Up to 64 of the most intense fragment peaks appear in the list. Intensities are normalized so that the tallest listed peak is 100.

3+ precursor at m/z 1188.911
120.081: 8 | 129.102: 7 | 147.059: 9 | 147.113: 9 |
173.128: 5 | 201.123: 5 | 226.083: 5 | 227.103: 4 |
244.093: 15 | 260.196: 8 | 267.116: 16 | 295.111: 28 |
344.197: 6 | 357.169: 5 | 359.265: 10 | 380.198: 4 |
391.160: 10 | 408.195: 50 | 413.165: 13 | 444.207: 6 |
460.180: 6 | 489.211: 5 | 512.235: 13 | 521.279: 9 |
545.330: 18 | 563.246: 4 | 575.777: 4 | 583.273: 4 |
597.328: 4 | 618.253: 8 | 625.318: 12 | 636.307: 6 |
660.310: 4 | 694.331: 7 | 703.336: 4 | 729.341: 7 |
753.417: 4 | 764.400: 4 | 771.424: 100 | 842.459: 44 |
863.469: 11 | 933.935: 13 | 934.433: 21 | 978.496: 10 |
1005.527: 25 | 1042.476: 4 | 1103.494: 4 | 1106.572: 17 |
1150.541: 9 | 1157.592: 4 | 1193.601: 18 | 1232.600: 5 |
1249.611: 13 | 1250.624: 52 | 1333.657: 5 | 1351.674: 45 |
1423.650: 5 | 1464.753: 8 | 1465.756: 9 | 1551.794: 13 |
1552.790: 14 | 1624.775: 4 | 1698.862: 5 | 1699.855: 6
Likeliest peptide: M(+15.99)FIIDKVDGDVC(+71.04)SLNEFSITGSTYAPEGEVLK (fairly high, 90%)
Bonds covered: 24 of 31
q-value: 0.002
Protein match: Sarcoplasmic/endoplasmic reticulum calcium ATPase 1 (Atp2a1, Q8R429)
Residues: 366-397
Species: Mus musculus
Residues whose order the peaks leave open: M1-F2, G9-D10, S13-E16, P26-E27, G28-E29
Peak labels:
immonium F: 120.081
y1-H2O+: 129.102
y1+: 147.113
internal-SL-CO: 173.128
internal-SL: 201.123
internal-NE-H2O: 226.083
internal-PE: 227.103
internal-NE: 244.093
y2+: 260.196
a2+: 267.116
b2+: 295.111
b3-CH4SO+: 344.197
y3+: 359.265
a3+: 380.198
internal-NEF: 391.160
b3+: 408.195
internal-PEGE: 413.165
internal-SLNE: 444.207
internal-C(+71.04)SLN: 489.211
internal-PEGEV: 512.235
b4+: 521.279
y5+: 545.330
b10++: 575.777
internal-PEGEVL: 625.318
b5+: 636.307
y7-H2O+: 753.417
b6+: 764.400
y7+: 771.424
y8+: 842.459
b7+: 863.469
b16++: 933.935
b16++ iso1: 934.433
b8+: 978.496
y9+: 1005.527
b18-NH3++: 1042.476
y10+: 1106.572
b10+: 1150.541
y11+: 1193.601
b11+: 1249.611
y12+: 1250.624
y13-H2O+: 1333.657
y13+: 1351.674
b12+: 1423.650
y14+: 1464.753
y14+ iso1: 1465.756
y15+: 1551.794
y15+ iso1: 1552.790
y16+: 1698.862
y16+ iso1: 1699.855

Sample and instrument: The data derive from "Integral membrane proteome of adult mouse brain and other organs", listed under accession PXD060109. Derived from Mus musculus. The peptides come from proteins digested with trypsin.